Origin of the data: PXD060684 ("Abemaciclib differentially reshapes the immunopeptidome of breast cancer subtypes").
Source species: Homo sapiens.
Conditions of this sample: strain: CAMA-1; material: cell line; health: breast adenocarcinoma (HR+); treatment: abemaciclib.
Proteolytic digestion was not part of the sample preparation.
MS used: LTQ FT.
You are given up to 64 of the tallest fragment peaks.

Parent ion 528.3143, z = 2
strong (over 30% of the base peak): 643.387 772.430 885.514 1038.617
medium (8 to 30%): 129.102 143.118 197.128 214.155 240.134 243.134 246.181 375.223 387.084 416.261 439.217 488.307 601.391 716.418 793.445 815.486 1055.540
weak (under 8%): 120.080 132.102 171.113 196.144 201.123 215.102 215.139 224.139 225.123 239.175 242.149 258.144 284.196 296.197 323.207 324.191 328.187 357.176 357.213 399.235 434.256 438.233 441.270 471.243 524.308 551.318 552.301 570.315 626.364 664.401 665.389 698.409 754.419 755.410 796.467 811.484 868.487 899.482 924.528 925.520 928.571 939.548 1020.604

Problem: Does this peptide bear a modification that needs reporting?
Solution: No.

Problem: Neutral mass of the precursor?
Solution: Multiplying (m/z − 1.00728) by 2 gives a neutral mass of 1054.614 Da.

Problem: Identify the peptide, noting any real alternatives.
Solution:
#1 GLLENIRQL (confidence 0.99)

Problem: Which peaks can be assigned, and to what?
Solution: {"y1": 132.102, "a2": 143.118, "b2": 171.113, "y2-NH3": 243.134, "b3": 284.196, "internal-LEN": 357.176, "y3-NH3": 399.235, "y3": 416.261, "y7-H2O²⁺": 434.256, "y5-NH3": 626.364, "y5": 643.387, "y6-H2O": 754.419, "y6-NH3": 755.410, "y6": 772.430, "b7": 796.467, "y7-NH3": 868.487, "y7": 885.514, "b8": 924.528}
Probably mixed in: QLVDIIEKV [z=2] - b2 242.149, y2 246.181, y3 375.223, y4 488.307, y5 601.391, y6 716.418, y7 815.486, y8 928.571, b8 939.548